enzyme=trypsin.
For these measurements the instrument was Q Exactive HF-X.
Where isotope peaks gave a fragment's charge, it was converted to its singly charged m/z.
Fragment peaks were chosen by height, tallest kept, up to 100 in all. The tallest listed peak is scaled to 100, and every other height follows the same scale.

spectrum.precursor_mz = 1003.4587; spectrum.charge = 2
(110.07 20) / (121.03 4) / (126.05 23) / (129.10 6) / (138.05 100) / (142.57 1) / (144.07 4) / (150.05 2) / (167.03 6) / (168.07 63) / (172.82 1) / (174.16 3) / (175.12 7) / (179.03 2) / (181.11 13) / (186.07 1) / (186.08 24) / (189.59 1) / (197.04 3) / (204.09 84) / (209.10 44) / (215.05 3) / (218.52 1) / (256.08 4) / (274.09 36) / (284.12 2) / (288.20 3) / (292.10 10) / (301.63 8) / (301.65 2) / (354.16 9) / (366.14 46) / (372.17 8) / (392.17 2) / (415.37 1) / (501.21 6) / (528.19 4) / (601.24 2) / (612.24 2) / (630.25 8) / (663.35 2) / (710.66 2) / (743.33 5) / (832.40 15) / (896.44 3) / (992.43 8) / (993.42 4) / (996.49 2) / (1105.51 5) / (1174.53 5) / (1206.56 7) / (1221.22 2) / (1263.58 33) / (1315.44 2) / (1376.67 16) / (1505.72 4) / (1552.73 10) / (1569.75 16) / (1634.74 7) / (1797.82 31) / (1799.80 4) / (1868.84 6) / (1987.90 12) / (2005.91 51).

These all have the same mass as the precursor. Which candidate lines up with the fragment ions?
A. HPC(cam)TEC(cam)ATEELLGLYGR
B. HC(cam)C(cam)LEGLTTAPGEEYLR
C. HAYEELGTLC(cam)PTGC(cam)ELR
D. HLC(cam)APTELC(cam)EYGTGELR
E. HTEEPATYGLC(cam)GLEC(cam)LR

Chosen: C (HAYEELGTLC(cam)PTGC(cam)ELR).

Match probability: 0.99
Fragment assignments:
2005.91	precursor
209.10	b2
1263.58	y11
1797.82	y15
110.07	imm(H)
1376.67	y12
832.40	y7
181.11	a2
354.16	b3-H2O
992.43	y8
372.17	b3
630.25	b5
1206.56	y10
1634.74	y14
175.12	y1
1868.84	y16
501.21	b4
743.33	b6
1174.53	b10
1105.51	y9
1505.72	y13
288.20	y2
996.49	b9-H2O
612.24	b5-H2O